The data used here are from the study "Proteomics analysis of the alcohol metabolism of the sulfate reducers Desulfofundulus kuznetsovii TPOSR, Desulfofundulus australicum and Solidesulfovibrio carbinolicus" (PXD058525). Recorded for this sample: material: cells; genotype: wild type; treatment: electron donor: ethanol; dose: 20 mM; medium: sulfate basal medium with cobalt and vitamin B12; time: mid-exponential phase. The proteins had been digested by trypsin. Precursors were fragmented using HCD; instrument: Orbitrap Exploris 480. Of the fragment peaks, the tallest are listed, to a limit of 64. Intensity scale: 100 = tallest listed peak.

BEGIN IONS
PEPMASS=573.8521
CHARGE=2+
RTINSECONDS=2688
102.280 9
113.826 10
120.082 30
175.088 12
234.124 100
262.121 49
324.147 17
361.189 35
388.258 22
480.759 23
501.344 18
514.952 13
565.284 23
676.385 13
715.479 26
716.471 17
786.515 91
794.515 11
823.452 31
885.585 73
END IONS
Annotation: 388.258 y4; 501.344 y5; 715.479 y7; 786.515 y8; 885.585 y9; 262.121 b2; 361.189 b3; 234.124 a2; 120.082 F immonium
Putative peptide: NFVATILGLAK
Match confidence: 0.99
Mods: none
Chemical formula: C54H91N13O14
Matched intensity: 71%
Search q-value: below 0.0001